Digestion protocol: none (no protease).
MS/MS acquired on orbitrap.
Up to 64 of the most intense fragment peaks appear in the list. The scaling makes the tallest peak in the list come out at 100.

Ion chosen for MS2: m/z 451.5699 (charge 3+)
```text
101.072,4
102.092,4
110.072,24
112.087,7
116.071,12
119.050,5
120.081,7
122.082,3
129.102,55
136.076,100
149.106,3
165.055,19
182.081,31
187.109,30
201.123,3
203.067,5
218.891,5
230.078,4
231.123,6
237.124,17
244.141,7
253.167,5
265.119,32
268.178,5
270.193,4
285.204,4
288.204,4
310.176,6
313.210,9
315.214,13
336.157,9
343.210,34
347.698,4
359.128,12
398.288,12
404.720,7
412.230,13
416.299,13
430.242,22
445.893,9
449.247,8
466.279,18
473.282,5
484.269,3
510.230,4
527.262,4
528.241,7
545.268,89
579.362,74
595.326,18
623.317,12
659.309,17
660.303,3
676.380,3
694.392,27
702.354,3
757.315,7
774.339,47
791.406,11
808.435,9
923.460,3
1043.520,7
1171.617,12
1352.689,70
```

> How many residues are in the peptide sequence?
Length: 11 residues.

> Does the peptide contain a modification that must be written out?
The answer is no.

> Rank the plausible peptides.
RSVSDNDIRKY [99%]

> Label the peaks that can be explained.
136.076: immonium Y, 545.268: b5, 579.362: y4, 1352.689: prec, 774.339: b7, 343.210: b3, 182.081: y1, 187.109: internal SV, 694.392: y5, 430.242: b4, 466.279: y3, 659.309: b6, 412.230: b4-H2O, 315.214: a3, 398.288: internal IRK, 1171.617: b10, 791.406: y6-NH3, 808.435: y6, 445.893: prec-NH3^3, 449.247: y3-NH3, 757.315: b7-NH3, 1043.520: b9, 528.241: b5-NH3, 244.141: b2, 112.087: immonium R-NH3, 404.720: y6^2, 310.176: y2, 203.067: internal SD, 285.204: internal RK, 347.698: y5^2, 270.193: internal IR, 230.078: internal DN, 527.262: b5-H2O, 676.380: y5-H2O, 923.460: y7

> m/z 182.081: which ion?
Peak m/z 182.081 -> y1: the last residue (Y), charge 1+.